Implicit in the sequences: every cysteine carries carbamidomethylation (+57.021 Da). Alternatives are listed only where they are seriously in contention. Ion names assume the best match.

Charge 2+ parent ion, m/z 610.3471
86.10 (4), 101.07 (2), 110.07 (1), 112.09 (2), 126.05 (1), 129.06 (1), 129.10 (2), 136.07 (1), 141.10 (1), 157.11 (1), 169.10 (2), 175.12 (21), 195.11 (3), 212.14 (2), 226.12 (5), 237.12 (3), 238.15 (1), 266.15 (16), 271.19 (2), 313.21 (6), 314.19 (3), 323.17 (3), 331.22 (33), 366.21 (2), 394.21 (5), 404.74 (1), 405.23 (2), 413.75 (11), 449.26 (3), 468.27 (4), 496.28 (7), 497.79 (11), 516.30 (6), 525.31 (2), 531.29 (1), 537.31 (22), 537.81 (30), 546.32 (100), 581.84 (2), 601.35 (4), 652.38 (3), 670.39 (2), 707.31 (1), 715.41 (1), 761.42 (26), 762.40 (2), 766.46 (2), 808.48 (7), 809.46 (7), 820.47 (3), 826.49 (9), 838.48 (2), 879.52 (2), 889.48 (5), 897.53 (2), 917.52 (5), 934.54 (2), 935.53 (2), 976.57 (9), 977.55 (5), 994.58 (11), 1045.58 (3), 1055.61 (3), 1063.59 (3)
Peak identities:
ion	m/z
y1	175.12
y2	331.22
y7	826.49
y7++	413.75
y8	897.53
y8++	449.26
y9	994.58
y9++	497.79
y10++	546.32
y11++	581.84
b2	129.06
b3	226.12
b4	323.17
b5	394.21
b10	889.48
b11	1045.58
y1-H2O	157.11
y2-H2O	313.21
y2-NH3	314.19
y7-H2O	808.48
y7-NH3	809.46
y7-H2O++	404.74
y7-NH3++	405.23
y8-H2O	879.52
y9-H2O	976.57
y9-NH3	977.55
y10-H2O++	537.31
y10-NH3++	537.81
a2	101.07
a5	366.21
precursor-H2O++	601.35
int. AP-CO	141.10
int. AP	169.10
int. PP	195.11
int. APP	266.15
int. PGLID	496.28
int. PGLIDR	652.38
Imm-L/I	86.10
Imm-R-NH3	112.09
ID: GAPPAPGLIDRR (prob. 0.99)
PTMs: none | Elemental formula: C53H90N18O15 | Calculated mass: 1218.6833 Da | Precursor mass error: -3.0 ppm | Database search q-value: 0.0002 | Species: Sordaria macrospora

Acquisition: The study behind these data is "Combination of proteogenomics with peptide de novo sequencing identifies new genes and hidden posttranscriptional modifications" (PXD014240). Biological source: Sordaria macrospora. Digestion enzyme: trypsin.